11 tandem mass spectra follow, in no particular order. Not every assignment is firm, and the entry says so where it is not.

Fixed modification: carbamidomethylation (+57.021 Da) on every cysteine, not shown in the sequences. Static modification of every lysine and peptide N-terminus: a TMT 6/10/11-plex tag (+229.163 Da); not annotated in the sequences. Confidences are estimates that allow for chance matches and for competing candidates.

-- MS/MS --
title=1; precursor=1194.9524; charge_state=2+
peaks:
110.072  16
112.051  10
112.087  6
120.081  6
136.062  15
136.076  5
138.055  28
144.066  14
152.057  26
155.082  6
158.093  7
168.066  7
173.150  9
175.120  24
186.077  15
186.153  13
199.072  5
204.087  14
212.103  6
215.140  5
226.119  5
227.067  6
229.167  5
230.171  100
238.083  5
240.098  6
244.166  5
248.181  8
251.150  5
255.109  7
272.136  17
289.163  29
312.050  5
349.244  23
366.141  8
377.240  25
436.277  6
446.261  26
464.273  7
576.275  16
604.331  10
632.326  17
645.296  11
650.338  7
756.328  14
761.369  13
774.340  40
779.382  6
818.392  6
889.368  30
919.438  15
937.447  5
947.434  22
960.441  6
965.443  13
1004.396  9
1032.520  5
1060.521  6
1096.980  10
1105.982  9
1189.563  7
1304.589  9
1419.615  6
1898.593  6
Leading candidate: FS(+79.97)GEEGEIEDDES(+79.97)GTENR
Certainty: confident
Close rivals: nothing close
Labelled peaks: 175.120 (y(1)), 289.163 (y(2)), 576.275 (y(5)), 377.240 (b(1)), 158.093 (y(1)-NH3), 272.136 (y(2)-NH3), 645.296 (y(6)-H3PO4), 774.340 (y(7)-H3PO4), 889.368 (y(8)-H3PO4), 1004.396 (y(9)-H3PO4), 446.261 (b(2)-H3PO4), 632.326 (b(4)-H3PO4), 761.369 (b(5)-H3PO4), 818.392 (b(6)-H3PO4), 947.434 (b(7)-H3PO4), 1060.521 (b(8)-H3PO4), 1189.563 (b(9)-H3PO4), 1304.589 (b(10)-H3PO4), 1419.615 (b(11)-H3PO4), 349.244 (a(1)), 112.087 (imm R-NH3), 120.081 (imm F), 230.171 (cleaved tag)

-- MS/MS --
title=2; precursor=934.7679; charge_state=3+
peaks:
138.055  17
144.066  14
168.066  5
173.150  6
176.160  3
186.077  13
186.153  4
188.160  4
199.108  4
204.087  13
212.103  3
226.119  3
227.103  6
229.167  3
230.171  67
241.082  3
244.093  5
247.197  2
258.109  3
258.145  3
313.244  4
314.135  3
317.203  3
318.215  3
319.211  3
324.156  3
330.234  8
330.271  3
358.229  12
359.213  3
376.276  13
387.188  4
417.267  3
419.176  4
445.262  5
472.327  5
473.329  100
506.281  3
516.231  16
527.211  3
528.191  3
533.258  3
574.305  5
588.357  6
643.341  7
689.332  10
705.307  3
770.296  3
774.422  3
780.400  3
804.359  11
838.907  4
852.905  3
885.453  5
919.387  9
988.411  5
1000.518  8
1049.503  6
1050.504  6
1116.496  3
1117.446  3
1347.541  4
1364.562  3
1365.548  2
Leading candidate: QSEDDDS(+79.97)ETEKPEADDPK
Certainty: fairly confident
Close rivals: QSEDDDSET(+79.97)EKPEADDPK - doubtful
Labelled peaks for the first candidate: 376.276 (y(1)), 473.329 (y(2)), 588.357 (y(3)), 774.422 (y(5)), 1000.518 (y(7)), 358.229 (b(1)), 445.262 (b(2)), 574.305 (b(3)), 689.332 (b(4)), 804.359 (b(5)), 919.387 (b(6)), 885.453 (y(6)-H2O), 988.411 (b(7)-H3PO4), 1117.446 (b(8)-H3PO4), 1347.541 (b(10)-H3PO4), 852.905 (b(11)-H3PO4²⁺), 1116.496 (b(16)-H3PO4²⁺), 330.234 (a(1)), 417.267 (a(2)), 199.108 (int. PE-CO), 227.103 (int. PE), 528.191 (int. PEADD), 230.171 (cleaved tag)

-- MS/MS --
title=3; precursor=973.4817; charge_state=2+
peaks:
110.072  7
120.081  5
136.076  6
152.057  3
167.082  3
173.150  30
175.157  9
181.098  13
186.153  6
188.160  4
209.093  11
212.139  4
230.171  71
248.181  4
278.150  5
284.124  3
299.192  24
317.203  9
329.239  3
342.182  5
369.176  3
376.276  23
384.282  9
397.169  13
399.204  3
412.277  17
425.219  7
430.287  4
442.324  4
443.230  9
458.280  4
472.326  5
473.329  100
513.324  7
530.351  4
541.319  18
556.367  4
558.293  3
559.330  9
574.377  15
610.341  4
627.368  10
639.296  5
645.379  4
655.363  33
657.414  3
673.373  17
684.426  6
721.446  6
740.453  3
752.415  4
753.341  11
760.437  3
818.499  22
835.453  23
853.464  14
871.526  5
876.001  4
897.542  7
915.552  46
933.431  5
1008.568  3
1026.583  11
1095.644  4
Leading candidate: S(+79.97)LENPT(+79.97)PPFTPK
Certainty: confident
Close rivals: nothing close
Labelled peaks: 376.276 (y(1)), 473.329 (y(2)), 574.377 (y(3)), 721.446 (y(4)), 818.499 (y(5)), 915.552 (y(6)), 458.280 (y(6)²⁺), 397.169 (b(1)), 639.296 (b(3)), 753.341 (b(4)), 556.367 (y(3)-H2O), 897.542 (y(6)-H2O), 1095.644 (y(8)-H3PO4), 412.277 (b(2)-H3PO4), 541.319 (b(3)-H3PO4), 655.363 (b(4)-H3PO4), 752.415 (b(5)-H3PO4), 933.431 (b(6)-H3PO4), 369.176 (a(1)), 342.182 (int. PPF), 443.230 (int. PPFT), 120.081 (imm F), 230.171 (cleaved tag)

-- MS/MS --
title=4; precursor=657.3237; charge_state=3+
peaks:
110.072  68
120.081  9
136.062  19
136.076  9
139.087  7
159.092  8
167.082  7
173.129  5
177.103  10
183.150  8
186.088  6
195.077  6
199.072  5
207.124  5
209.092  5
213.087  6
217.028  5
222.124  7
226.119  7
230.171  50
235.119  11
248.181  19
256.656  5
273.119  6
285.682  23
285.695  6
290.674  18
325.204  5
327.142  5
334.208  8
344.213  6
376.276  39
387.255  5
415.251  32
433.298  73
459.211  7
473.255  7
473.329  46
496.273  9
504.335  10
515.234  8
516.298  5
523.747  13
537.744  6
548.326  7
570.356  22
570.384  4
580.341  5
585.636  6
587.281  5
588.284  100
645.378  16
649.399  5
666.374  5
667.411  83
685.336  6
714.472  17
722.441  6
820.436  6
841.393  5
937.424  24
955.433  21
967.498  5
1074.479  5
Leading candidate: NEDPSS(+79.97)NHLPHGK
Certainty: tentative
Close rivals: NEDPS(+79.97)SNHLPHGK - tentative
Labelled peaks for the first candidate: 376.276 (y(1)), 433.298 (y(2)), 570.356 (y(3)), 285.682 (y(3)²⁺), 667.411 (y(4)), 334.208 (y(4)²⁺), 516.298 (y(7)²⁺), 344.213 (b(1)), 473.255 (b(2)), 588.284 (b(3)), 685.336 (b(4)), 649.399 (y(4)-H2O), 841.393 (b(6)-H3PO4), 955.433 (b(7)-H3PO4), 207.124 (int. PH-CO), 213.087 (int. DP), 235.119 (int. PH), 110.072 (imm H), 230.171 (cleaved tag)

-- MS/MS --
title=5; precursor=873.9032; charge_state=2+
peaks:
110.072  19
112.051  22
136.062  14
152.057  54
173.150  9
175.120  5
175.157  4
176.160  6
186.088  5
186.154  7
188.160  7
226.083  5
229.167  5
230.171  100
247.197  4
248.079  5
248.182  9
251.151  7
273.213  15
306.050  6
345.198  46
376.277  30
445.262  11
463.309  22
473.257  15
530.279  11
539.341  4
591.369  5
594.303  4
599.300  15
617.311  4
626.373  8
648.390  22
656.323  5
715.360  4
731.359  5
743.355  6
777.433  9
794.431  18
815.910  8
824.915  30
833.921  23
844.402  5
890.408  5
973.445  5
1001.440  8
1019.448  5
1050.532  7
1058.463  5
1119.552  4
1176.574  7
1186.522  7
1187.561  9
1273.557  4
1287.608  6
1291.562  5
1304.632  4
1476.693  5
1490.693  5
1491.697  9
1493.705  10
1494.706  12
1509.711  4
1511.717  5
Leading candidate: DQGSGS(+79.97)EEGQSK
Certainty: tentative
Close rivals: DQGS(+79.97)GSEEGQSK - tentative
Labelled peaks for the first candidate: 376.277 (y(1)), 463.309 (y(2)), 591.369 (y(3)), 648.390 (y(4)), 777.433 (y(5)), 345.198 (b(1)), 473.257 (b(2)), 530.279 (b(3)), 617.311 (b(4)), 1119.552 (y(9)-H3PO4), 1176.574 (y(10)-H3PO4), 1304.632 (y(11)-H3PO4), 599.300 (b(4)-H2O), 656.323 (b(5)-H2O), 743.355 (b(6)-H3PO4), 1001.440 (b(8)-H3PO4), 1058.463 (b(9)-H3PO4), 1186.522 (b(10)-H3PO4), 1273.557 (b(11)-H3PO4), 445.262 (a(2)), 824.915 (parent-H3PO4²⁺), 230.171 (cleaved tag)

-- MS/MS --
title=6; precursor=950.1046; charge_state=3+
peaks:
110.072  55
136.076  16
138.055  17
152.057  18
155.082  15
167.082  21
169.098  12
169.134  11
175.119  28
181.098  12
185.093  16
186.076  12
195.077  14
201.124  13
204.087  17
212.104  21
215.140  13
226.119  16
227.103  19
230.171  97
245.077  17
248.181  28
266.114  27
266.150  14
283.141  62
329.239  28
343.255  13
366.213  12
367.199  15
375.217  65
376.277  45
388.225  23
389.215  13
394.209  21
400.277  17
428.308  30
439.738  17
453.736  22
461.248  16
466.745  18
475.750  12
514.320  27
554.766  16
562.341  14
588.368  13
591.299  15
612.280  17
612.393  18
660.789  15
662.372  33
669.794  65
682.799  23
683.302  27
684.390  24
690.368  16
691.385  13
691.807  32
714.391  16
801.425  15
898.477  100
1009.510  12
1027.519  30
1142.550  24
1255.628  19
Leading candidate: GLNTS(+79.97)HESDDDILDEPSGPVGTQR
Certainty: tentative
Close rivals: GLNT(+79.97)SHESDDDILDEPSGPVGTQR - tentative
Labelled peaks for the first candidate: 175.119 (y(1)), 461.248 (y(4)), 714.391 (y(7)), 801.425 (y(8)), 898.477 (y(9)), 1027.519 (y(10)), 1142.550 (y(11)), 1255.628 (y(12)), 400.277 (b(2)), 514.320 (b(3)), 1009.510 (y(10)-H2O), 684.390 (b(5)-H3PO4), 475.750 (b(7)-H3PO4²⁺), 691.807 (b(11)-H3PO4²⁺), 110.072 (imm H), 230.171 (cleaved tag)

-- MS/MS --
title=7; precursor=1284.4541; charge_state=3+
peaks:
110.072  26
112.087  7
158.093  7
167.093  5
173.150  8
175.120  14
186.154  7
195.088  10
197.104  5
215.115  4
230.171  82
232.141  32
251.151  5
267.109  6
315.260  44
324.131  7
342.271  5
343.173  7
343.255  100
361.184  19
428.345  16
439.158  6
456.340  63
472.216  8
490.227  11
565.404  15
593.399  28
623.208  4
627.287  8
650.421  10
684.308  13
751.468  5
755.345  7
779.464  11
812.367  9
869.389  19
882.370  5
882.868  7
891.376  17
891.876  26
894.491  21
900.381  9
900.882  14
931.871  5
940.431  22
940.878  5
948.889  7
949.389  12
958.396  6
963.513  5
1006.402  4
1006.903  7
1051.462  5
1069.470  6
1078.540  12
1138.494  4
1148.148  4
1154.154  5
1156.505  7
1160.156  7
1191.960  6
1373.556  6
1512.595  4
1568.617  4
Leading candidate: LIHGEDS(+79.97)DS(+79.97)EGDDDGRGS(+79.97)S(+79.97)GCSEAGGAGHEEGR
Certainty: fairly confident
Close rivals: nothing close
Labelled peaks: 175.120 (y(1)), 232.141 (y(2)), 361.184 (y(3)), 490.227 (y(4)), 627.287 (y(5)), 684.308 (y(6)), 755.345 (y(7)), 812.367 (y(8)), 869.389 (y(9)), 940.431 (y(10)), 1069.470 (y(11)), 1156.505 (y(12)), 1373.556 (y(14)), 343.255 (b(1)), 456.340 (b(2)), 593.399 (b(3)), 650.421 (b(4)), 779.464 (b(5)), 894.491 (b(6)), 158.093 (y(1)-NH3), 215.115 (y(2)-NH3), 343.173 (y(3)-H2O), 472.216 (y(4)-H2O), 1051.462 (y(11)-H2O), 1138.494 (y(12)-H2O), 963.513 (b(7)-H3PO4), 1078.540 (b(8)-H3PO4), 315.260 (a(1)), 428.345 (a(2)), 565.404 (a(3)), 751.468 (a(5)), 167.093 (int. HG-CO), 195.088 (int. HG), 251.151 (int. IH), 267.109 (int. HE), 324.131 (int. HGE), 439.158 (int. HGED), 110.072 (imm H), 112.087 (imm R-NH3), 230.171 (cleaved tag)

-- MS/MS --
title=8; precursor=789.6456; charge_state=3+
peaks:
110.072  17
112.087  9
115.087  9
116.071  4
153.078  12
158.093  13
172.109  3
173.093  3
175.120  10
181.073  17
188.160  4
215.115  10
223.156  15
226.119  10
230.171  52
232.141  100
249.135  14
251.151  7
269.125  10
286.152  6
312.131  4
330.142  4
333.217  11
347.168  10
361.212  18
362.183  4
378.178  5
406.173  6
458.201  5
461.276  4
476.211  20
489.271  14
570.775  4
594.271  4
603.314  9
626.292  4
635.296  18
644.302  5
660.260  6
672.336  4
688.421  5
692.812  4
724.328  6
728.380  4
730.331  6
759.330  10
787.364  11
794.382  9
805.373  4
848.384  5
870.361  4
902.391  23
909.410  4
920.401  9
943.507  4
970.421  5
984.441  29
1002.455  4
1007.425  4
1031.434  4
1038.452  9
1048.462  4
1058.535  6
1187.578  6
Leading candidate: MQNS(+79.97)DDERPQVS(+79.97)DEDGR
Certainty: confident
Close rivals: nothing close
Labelled peaks: 175.120 (y(1)), 232.141 (y(2)), 347.168 (y(3)), 476.211 (y(4)), 361.212 (b(1)), 489.271 (b(2)), 603.314 (b(3)), 158.093 (y(1)-NH3), 215.115 (y(2)-NH3), 330.142 (y(3)-NH3), 458.201 (y(4)-H2O), 660.260 (y(6)-H3PO4), 759.330 (y(7)-H3PO4), 984.441 (y(9)-H3PO4), 570.775 (y(10)-H3PO4²⁺), 635.296 (y(11)-H3PO4²⁺), 692.812 (y(12)-H3PO4²⁺), 672.336 (b(4)-H3PO4), 787.364 (b(5)-H3PO4), 902.391 (b(6)-H3PO4), 1031.434 (b(7)-H3PO4), 594.271 (b(8)-H3PO4²⁺), 333.217 (a(1)), 461.276 (a(2)), 226.119 (int. PQ), 286.152 (int. ER), 112.087 (imm R-NH3), 230.171 (cleaved tag)

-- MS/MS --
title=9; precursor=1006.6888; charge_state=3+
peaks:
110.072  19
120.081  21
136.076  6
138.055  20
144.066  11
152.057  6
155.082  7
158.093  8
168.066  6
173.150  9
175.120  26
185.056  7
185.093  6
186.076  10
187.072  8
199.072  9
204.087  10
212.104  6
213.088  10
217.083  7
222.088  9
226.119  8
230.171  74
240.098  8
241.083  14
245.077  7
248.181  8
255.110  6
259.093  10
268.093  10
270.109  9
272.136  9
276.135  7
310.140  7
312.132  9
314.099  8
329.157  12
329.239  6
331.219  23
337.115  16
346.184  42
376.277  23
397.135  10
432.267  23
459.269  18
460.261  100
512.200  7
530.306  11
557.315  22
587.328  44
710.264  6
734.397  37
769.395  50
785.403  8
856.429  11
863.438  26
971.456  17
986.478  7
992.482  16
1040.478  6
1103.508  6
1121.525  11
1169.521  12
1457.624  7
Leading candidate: TEPPDSDS(+79.97)ES(+79.97)S(+79.97)T(+79.97)DEEEFGAIGNR
Certainty: confident
Close rivals: nothing close
Labelled peaks: 175.120 (y(1)), 346.184 (y(3)), 459.269 (y(4)), 530.306 (y(5)), 587.328 (y(6)), 734.397 (y(7)), 863.438 (y(8)), 992.482 (y(9)), 1121.525 (y(10)), 331.219 (b(1)), 460.261 (b(2)), 557.315 (b(3)), 769.395 (b(5)), 856.429 (b(6)), 971.456 (b(7)), 158.093 (y(1)-NH3), 272.136 (y(2)-NH3), 329.157 (y(3)-NH3), 1103.508 (y(10)-H2O), 1040.478 (b(8)-H3PO4), 1169.521 (b(9)-H3PO4), 432.267 (a(2)), 185.093 (int. PD-CO), 213.088 (int. PD), 217.083 (int. DE-CO), 241.083 (int. EE-H2O), 245.077 (int. DE), 259.093 (int. EE), 276.135 (int. FGA), 310.140 (int. PPD), 512.200 (int. PPDSD), 120.081 (imm F), 230.171 (cleaved tag)

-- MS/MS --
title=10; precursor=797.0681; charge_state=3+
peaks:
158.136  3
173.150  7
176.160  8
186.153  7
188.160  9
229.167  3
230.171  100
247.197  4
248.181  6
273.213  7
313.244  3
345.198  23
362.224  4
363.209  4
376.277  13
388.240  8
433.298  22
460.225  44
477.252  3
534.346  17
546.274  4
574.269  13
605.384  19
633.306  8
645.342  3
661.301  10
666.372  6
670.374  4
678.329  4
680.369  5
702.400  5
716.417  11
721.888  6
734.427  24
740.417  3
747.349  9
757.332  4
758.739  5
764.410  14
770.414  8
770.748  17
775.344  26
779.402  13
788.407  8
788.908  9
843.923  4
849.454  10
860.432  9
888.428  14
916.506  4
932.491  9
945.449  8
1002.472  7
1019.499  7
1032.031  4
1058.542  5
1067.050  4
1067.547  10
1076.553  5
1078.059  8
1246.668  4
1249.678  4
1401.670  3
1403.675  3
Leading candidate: DDNSNLGGKT(+79.97)DEATGK
Certainty: confident
Close rivals: nothing close
Labelled peaks: 376.277 (y(1)), 433.298 (y(2)), 534.346 (y(3)), 605.384 (y(4)), 734.427 (y(5)), 849.454 (y(6)), 345.198 (b(1)), 460.225 (b(2)), 574.269 (b(3)), 661.301 (b(4)), 775.344 (b(5)), 888.428 (b(6)), 945.449 (b(7)), 1002.472 (b(8)), 680.369 (b(9)²⁺), 716.417 (y(5)-H2O), 932.491 (y(7)-H3PO4), 702.400 (y(10)-H3PO4²⁺), 916.506 (y(14)-H3PO4²⁺), 757.332 (b(5)-H2O), 721.888 (b(10)-H3PO4²⁺), 779.402 (b(11)-H3PO4²⁺), 843.923 (b(12)-H3PO4²⁺), 546.274 (a(3)), 633.306 (a(4)), 747.349 (a(5)), 860.432 (a(6)), 764.410 (parent-H3PO4³⁺), 230.171 (cleaved tag)

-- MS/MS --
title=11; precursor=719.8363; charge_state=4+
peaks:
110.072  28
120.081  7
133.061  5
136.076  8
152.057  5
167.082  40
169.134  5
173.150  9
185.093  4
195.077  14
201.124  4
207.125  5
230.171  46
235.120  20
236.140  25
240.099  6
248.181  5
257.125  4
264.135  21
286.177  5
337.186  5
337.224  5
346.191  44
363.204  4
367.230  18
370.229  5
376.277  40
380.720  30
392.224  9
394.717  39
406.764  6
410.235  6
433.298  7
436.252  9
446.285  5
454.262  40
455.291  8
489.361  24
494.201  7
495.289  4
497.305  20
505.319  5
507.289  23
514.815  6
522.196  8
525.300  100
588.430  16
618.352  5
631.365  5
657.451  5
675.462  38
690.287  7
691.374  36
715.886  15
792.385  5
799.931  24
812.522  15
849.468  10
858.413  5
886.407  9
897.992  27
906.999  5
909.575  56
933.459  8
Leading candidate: HSAPS(+79.97)PPVS(+79.97)VGS(+79.97)EEHPHSVLK
Certainty: confident
Close rivals: nothing close
Labelled peaks: 376.277 (y(1)), 489.361 (y(2)), 588.430 (y(3)), 675.462 (y(4)), 812.522 (y(5)), 406.764 (y(5)²⁺), 909.575 (y(6)), 455.291 (y(6)²⁺), 367.230 (b(1)), 454.262 (b(2)), 525.300 (b(3)), 886.407 (b(6)), 657.451 (y(4)-H2O), 446.285 (y(6)-H2O²⁺), 514.815 (y(7)-H2O²⁺), 715.886 (y(11)-H3PO4²⁺), 436.252 (b(2)-H2O), 507.289 (b(3)-H2O), 691.374 (b(5)-H3PO4), 346.191 (b(5)-H3PO4²⁺), 394.717 (b(6)-H3PO4²⁺), 497.305 (a(3)), 858.413 (a(6)), 207.125 (int. HP-CO), 235.120 (int. HP), 110.072 (imm H), 230.171 (cleaved tag)

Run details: Sampled organism(s): Mus musculus.